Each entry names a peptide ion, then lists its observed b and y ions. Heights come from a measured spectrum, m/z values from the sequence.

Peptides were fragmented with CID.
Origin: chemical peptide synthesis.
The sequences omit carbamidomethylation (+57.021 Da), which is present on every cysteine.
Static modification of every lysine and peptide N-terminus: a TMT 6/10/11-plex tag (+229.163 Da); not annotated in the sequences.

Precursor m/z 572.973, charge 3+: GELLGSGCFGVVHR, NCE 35
175.119	160	y1
206.127	20	y3²⁺
255.661	40	y4²⁺
284.172	160	y5²⁺
287.192	20	b1
312.178	460	y2
357.706	320	y6²⁺
411.246	999	y3
416.234	160	b2
437.721	310	y7²⁺
466.232	430	y8²⁺
509.748	270	y9²⁺
510.315	549	y4
529.318	779	b3
538.259	559	y10²⁺
594.801	100	y11²⁺
642.402	949	b4
651.343	100	y12²⁺
699.424	619	b5
714.405	979	y6
715.864	500	y13²⁺
771.900	380	b13²⁺
786.456	390	b6
843.477	330	b7
874.435	210	y7
931.457	190	y8
1003.508	330	b8
1018.489	50	y9
1075.510	80	y10
1150.576	60	b9
1207.598	130	b10
1306.666	40	b11
1405.735	20	b12

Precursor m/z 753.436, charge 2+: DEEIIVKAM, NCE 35
345.197	140	b1
474.240	180	b2
516.820	20	y7²⁺
578.353	270	y3
581.341	20	y8²⁺
603.282	370	b3
643.392	999	b7²⁺
677.422	290	y4
678.911	619	b8²⁺
716.366	330	b4
790.506	290	y5
829.450	330	b5
903.590	220	y6
928.519	290	b6
1032.632	190	y7
1161.675	160	y8

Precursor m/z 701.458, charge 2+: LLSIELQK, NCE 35
343.254	837	b1
376.276	837	y1
430.276	27	y5²⁺
456.338	648	b2
473.792	297	y6²⁺
504.334	432	y2
530.334	54	y7²⁺
543.370	810	b3
617.418	837	y3
656.454	540	b4
746.461	945	y4
785.497	702	b5
859.545	459	y5
898.581	324	b6
946.577	918	y6
1026.640	513	b7
1059.661	999	y7

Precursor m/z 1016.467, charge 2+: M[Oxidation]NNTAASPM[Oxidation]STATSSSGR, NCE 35
319.172	53	y3
377.206	105	b1
406.204	105	y4
427.204	105	y9²⁺
491.249	105	b2
493.237	315	y5
500.722	210	y10²⁺
594.284	421	y6
605.291	105	b3
665.321	421	y7
706.339	368	b4
714.325	210	y15²⁺
766.369	210	y8
777.376	526	b5
848.413	946	b6
853.401	263	y9
935.445	999	b7
1000.436	53	y10
1097.489	894	y11
1179.534	158	b9
1184.521	894	y12
1255.558	473	y13
1266.566	158	b10
1326.595	579	y14
1367.613	158	b11
1427.643	263	y15
1438.650	158	b12
1539.698	210	b13
1541.686	526	y16
1626.730	105	b14
1655.729	315	y17
1857.816	53	b17

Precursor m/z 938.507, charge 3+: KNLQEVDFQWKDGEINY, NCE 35
351.239	17	b2²⁺
407.781	34	b3²⁺
409.208	17	y3
471.810	119	b4²⁺
536.332	203	b5²⁺
585.866	203	b6²⁺
587.428	51	b1
595.272	17	y5
627.322	34	y8²⁺
643.379	999	b7²⁺
701.471	17	b2
710.299	17	y6
716.914	186	b8²⁺
764.885	34	y10²⁺
780.943	576	b9²⁺
814.555	51	b3
822.399	34	y11²⁺
871.933	136	y12²⁺
873.983	119	b10²⁺
942.614	34	b4
1052.612	186	b11²⁺
1067.557	186	y7
1071.656	85	b5
1110.125	356	b12²⁺
1114.047	34	y16²⁺
1138.636	68	b13²⁺
1170.725	51	b6
1203.157	440	b14²⁺
1253.636	169	y8
1259.699	288	b15²⁺
1285.752	102	b7
1316.721	51	b16²⁺
1381.695	34	y9
1432.820	34	b8
1528.763	102	y10
1560.879	34	b9
1643.790	51	y11

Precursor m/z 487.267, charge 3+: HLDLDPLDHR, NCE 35
175.119	30	y1
298.174	160	b3²⁺
312.178	320	y2
319.174	779	y5²⁺
354.716	90	b4²⁺
367.229	40	b1
376.688	60	y6²⁺
412.229	999	b5²⁺
427.205	100	y3
433.230	210	y7²⁺
460.756	100	b6²⁺
480.313	30	b2
540.289	50	y4
574.811	140	b8²⁺
595.340	160	b3
637.342	350	y5
643.341	30	b9²⁺
708.424	40	b4
752.369	40	y6
823.451	310	b5
1148.615	10	b8

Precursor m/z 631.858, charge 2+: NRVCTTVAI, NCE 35
203.139	20	y2
380.210	20	b4²⁺
430.734	30	b5²⁺
481.258	440	b6²⁺
500.314	50	b2
530.792	769	b7²⁺
566.311	999	b8²⁺
599.383	70	b3
860.461	20	b5
919.503	20	y8
961.509	80	b6
1060.577	100	b7
1131.614	40	b8

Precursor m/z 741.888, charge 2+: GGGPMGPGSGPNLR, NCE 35
287.192	110	b1
288.203	60	y2
344.213	170	b2
401.235	370	b3
402.246	60	y3
493.248	40	y10²⁺
498.287	110	b4
499.299	130	y4
541.774	20	y11²⁺
556.320	230	y5
570.285	10	y12²⁺
629.328	939	b5
643.352	140	y6
686.349	999	b6
700.374	100	y7
783.402	40	b7
797.426	619	y8
840.424	280	b8
854.448	729	y9
927.456	509	b9
984.477	420	b10
985.488	230	y10
1081.530	20	b11
1082.541	380	y11
1139.563	180	y12
1195.573	210	b12
1196.584	310	y13
1308.657	260	b13

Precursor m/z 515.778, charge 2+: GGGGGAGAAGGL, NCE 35
189.123	130	y2
246.145	239	y3
287.192	43	b1
317.182	456	y4
344.213	43	b2
388.219	65	y5
401.235	152	b3
445.241	174	y6
458.256	695	b4
573.299	87	y8
586.315	196	b6
630.321	87	y9
643.336	109	b7
687.342	43	y10
714.373	804	b8
785.410	999	b9
842.432	239	b10
899.453	196	b11

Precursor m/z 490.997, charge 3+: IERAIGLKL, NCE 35
301.726	24	y3²⁺
314.703	357	b3²⁺
343.254	95	b1
350.221	95	b4²⁺
386.778	24	y5²⁺
406.763	48	b5²⁺
435.274	143	b6²⁺
472.297	285	b2
500.347	285	y7²⁺
564.869	143	y8²⁺
602.444	190	y3
659.465	999	y4
670.445	48	b8²⁺
772.549	95	y5
843.586	119	y6
869.541	48	b6
982.625	24	b7

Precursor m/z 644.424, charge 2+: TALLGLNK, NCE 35
330.716	30	y4²⁺
331.218	190	b1
376.276	180	y1
402.255	410	b2
490.319	340	y2
515.339	779	b3
603.403	180	y3
628.423	589	b4
660.424	999	y4
685.445	260	b5
773.508	699	y5
798.529	210	b6
886.592	330	y6
912.572	150	b7
957.629	330	y7